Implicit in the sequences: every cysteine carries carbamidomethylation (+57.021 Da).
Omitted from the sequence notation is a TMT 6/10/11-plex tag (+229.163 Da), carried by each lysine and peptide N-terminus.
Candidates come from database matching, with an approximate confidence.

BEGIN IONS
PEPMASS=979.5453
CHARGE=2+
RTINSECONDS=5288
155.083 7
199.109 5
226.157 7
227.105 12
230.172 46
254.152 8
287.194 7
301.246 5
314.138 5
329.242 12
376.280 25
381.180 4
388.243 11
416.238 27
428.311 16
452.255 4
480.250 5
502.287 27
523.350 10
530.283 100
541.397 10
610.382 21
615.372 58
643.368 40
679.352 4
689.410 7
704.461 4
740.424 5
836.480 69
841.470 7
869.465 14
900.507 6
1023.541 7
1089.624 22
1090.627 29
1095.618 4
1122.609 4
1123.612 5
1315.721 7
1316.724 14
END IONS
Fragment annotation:
376.280: y_1+
523.350: y_2+
610.382: y_3+
836.480: y_5+
1089.624: y_8+
1315.721: y_10+
287.194: b_1+
416.238: b_2+
530.283: b_3+
643.368: b_4+
740.424: b_5+
869.465: b_6+
1023.541: b_8+
1122.609: b_9+
388.243: a_2+
502.287: a_3+
615.372: a_4+
841.470: a_6+
155.083: internal PG
199.109: internal PE-CO
227.105: internal PE
254.152: internal PGV
314.138: internal PES
381.180: internal PEPG
480.250: internal PEPGV
230.172: cleaved tag
1090.627: y_8+ iso1
1123.612: b_9+ iso1
Leading candidate: GENIPEPGVPESFK (99%)
Molecular formula: C83[13C]8H142N18[15N]2O27
Monoisotopic mass: 1957.0562 Da
Matched intensity: 86%
Bond coverage: 11 of 13
Species: Desulfitobacterium hafniense
Stretches of unproven order: P7-G8, P10-E11

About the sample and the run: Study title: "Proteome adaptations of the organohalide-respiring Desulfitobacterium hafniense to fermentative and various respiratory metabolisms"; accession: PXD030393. Sample species: Desulfitobacterium hafniense DCB-2. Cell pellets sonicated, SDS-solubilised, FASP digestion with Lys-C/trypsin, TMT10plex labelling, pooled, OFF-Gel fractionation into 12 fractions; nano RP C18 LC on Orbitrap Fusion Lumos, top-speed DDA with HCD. Sample details: strain: DCB-2; material: cells; extract: OFF-Gel peptide fraction; fraction: 01. The peptides result from digestion with trypsin. The spectra come from Orbitrap Fusion Lumos, and fragmentation was by HCD.